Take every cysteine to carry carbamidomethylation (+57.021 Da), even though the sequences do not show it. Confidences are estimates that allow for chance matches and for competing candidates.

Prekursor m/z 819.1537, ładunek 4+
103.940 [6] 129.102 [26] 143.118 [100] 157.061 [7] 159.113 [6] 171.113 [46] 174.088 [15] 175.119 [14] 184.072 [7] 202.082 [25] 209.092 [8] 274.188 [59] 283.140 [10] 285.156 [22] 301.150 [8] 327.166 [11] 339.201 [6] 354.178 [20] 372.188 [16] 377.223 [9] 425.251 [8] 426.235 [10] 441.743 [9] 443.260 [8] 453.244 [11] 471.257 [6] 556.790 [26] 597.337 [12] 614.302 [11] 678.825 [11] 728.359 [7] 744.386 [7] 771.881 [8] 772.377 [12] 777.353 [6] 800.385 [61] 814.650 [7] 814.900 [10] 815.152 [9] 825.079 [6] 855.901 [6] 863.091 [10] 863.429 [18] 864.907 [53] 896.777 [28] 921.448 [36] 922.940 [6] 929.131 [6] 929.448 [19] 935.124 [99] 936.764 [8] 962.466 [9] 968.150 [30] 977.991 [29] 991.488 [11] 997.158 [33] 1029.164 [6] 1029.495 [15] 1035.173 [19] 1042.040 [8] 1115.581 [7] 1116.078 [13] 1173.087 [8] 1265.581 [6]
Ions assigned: y1 175.12; y2 274.19; y5 597.34; y6^2 377.22; y7^2 441.74; y9^2 556.79; y10^2 614.30; y11^2 678.83; y12^2 728.36; y13^2 771.88; y14^2 800.39; y15^2 864.91; y16^2 921.45; y17^2 977.99; y18^2 1042.04; y19^2 1115.58; y20^2 1173.09; y21^3 825.08; y22^3 863.09; y23^3 896.78; y24^3 935.12; y25^3 968.15; y26^3 997.16; y27^3 1035.17; b2 171.11; b3 285.16; b4 372.19; b5 471.26; y15-H2O^2 855.90; b4-H2O 354.18; b5-H2O 453.24; a2 143.12; a5 443.26; parent-H2O^4 814.65; parent-NH3^4 814.90; int. NS-CO 174.09; int. NS-H2O 184.07; int. NS 202.08; int. NSV-H2O 283.14; int. NSV 301.15; y13^2+i 772.38; parent-NH3^4+i 815.15; y22^3+i 863.43; y19^2+i 1116.08
Candidates: {"GLNSVDTNQDFKLLEGSVEDTEERPPEVR": "99%"}
Elemental formula: C138H221N39O53; Mass error: +1.8 ppm; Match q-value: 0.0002; Measured neutral mass: 3272.586 Da; Order taken from the database: G1-L2, T21-E22, P25-E27

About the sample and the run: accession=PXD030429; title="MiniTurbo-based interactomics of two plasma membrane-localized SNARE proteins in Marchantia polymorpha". Sampled organism(s): Marchantia polymorpha. Enzyme used for proteolysis: trypsin. For these measurements the instrument was Q Exactive and fragmentation was done by HCD.